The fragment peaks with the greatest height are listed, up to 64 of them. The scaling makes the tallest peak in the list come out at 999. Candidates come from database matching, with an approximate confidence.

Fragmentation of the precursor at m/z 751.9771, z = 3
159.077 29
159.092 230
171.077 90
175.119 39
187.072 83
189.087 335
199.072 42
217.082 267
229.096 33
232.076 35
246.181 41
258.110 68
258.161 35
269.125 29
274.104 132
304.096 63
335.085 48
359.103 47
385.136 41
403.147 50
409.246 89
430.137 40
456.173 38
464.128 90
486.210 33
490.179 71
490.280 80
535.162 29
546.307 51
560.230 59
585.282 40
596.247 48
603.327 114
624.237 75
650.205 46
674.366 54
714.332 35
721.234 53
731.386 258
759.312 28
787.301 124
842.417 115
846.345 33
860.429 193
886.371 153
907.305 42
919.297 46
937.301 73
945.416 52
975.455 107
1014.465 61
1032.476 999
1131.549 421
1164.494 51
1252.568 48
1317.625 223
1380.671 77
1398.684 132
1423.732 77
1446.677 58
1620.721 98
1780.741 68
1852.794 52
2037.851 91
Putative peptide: SEGEAC(+57.02)C(+71.04)EWVGDEGAGHYVK, 0.90
Calculated mass: 2252.9103 Da; Precursor error: -0.4 ppm; Explained intensity: 75%; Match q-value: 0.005; Protein match: 6-phosphogluconate dehydrogenase, decarboxylating (SMACR_02832, A0A8S9A005); Neutral mass: 2252.909 Da
Assignments: y2 246.18, y3 409.25, y4 546.31, y5 603.33, y6 674.37, y7 731.39, y8 860.43, y9 975.46, y10 1032.48, y11 1131.55, y12 1317.63, y13 1446.68, y14 1620.72, y15 1780.74, y18 2037.85, b2 217.08, b3 274.10, b4 403.15, b8 937.30, y8-H2O 842.42, y10-H2O 1014.47, b2-H2O 199.07, b4-H2O 385.14, b5-H2O 456.17, b8-H2O 919.30, a2 189.09, EG-CO internal 159.08, EG internal 187.07, AC(+57.02) internal 232.08, GEA internal 258.11, C(+71.04)E internal 304.10, C(+57.02)C(+71.04) internal 335.09, C(+57.02)C(+71.04)E internal 464.13, C(+71.04)EW internal 490.18, EAC(+57.02)C(+71.04) internal 535.16, C(+57.02)C(+71.04)EW internal 650.21, W immonium 159.09

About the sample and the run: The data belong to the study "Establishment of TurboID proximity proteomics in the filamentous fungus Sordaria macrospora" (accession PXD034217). Sample from Sordaria macrospora. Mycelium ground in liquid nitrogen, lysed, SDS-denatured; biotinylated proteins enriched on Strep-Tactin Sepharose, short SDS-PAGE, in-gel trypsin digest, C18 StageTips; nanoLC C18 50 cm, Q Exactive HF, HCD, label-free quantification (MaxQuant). The sample: material: mycelium; medium: Sordaria Westergaard's medium with 50 nM biotin and 40 mg/L arginine; time: 4 days growth; treatment: biotin boost 10 µM, 30 min; extract: biotin affinity purification (Strep-Tactin). Proteolytic enzyme: trypsin. The instrument in this experiment was Q Exactive HF. Fragments with a clear isotope pattern were recalculated as singly charged ions.